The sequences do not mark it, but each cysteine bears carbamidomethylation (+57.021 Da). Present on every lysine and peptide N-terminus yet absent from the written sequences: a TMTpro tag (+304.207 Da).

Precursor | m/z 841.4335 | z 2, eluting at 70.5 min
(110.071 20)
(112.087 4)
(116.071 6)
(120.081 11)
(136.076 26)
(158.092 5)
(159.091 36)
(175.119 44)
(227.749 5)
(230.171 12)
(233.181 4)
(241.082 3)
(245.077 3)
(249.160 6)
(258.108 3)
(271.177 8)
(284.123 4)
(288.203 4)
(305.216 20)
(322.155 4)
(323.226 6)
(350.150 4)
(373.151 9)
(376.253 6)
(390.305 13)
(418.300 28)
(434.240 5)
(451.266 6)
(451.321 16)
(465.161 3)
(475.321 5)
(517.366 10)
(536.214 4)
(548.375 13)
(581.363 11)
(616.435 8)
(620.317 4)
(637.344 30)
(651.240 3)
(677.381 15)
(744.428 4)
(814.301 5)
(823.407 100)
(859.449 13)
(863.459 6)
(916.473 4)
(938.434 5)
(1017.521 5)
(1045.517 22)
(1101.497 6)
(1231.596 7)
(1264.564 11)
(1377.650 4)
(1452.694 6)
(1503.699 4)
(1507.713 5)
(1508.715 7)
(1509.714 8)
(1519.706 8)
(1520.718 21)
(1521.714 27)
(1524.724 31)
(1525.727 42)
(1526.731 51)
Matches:
  LYYDGEWYIR (high)
Chemical formula: C75[13C]7H113N15[15N]2O21
Bonds covered: 9 of 9
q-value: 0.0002
Source protein: Breast cancer metastasis-suppressor 1-like protein (BRMS1L, Q5PSV4)
Protein positions: 261-270
Species: Homo sapiens
Observed mass: 1680.852 Da
Order not shown by the fragments: none
Annotated peaks: 112.087 [imm(R-NH3)]; 136.076 [imm(Y)]; 158.092 [y1-NH3]; 159.091 [imm(W)]; 175.119 [y1]; 271.177 [y2-NH3]; 288.203 [y2]; 305.216 [cleaved tag]; 322.155 [int WY-CO]; 350.150 [int WY]; 373.151 [int GEW]; 390.305 [a1]; 418.300 [b1]; 434.240 [y3-NH3]; 451.266 [y3]; 465.161 [int YDGE]; 536.214 [int GEWY]; 581.363 [b2]; 620.317 [y4-NH3]; 637.344 [y4]; 744.428 [b3]; 823.407 [y6]; 859.449 [b4]; 916.473 [b5]; 938.434 [y7]; 1017.521 [a6]; 1045.517 [b6]; 1101.497 [y8]; 1231.596 [b7]; 1264.564 [y9]

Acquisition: Organism(s): Homo sapiens. Recorded for this sample: material: cells. Digestion enzyme: trypsin. Tandem mass spectra were obtained by HCD.